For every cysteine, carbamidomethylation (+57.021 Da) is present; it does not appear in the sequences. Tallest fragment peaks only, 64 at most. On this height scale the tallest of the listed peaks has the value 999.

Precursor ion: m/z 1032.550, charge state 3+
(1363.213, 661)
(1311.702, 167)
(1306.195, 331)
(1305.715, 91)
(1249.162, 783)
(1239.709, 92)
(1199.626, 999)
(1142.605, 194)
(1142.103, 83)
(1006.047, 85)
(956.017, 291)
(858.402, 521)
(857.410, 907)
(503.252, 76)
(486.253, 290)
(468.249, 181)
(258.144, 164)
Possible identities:
1) LGSIDLVDCLVTDRTPTPALTQLLNQNK, 90%
PTMs: only the fixed ones
Formula: C133H227N37O45S
Matched intensity: 66%
Bonds covered: 9 of 27
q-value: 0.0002
Source protein: DNA-binding transcriptional repressor-GlpR-glycerol-3-phosphate (glpR, Q88NX9)
Residues: 218-245
Observed mass: 3094.628 Da
Order not fixed by the main ion series: L1-S3, C9-V11, T12-T17, P18-L24, N25-K28
Fragment annotation: 258.144 [b3], 468.249 [b5-H2O], 486.253 [b5], 503.252 [y4], 956.017 [y17++], 1142.103 [y20++], 1142.605 [y20++ isotope], 1199.626 [y21++], 1239.709 [y11], 1249.162 [y22++], 1305.715 [y23++], 1363.213 [y24++]

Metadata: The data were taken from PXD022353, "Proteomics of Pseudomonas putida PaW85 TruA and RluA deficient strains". This one is from Pseudomonas putida KT2440. Sample details: strain: PaW85 (KT2440 isogenic); material: whole cells; genotype: rluA deletion; medium: M9 glucose + casamino acids; time: mid-log phase. The digesting enzyme was trypsin. Mass spectrometer used: LTQ Orbitrap XL.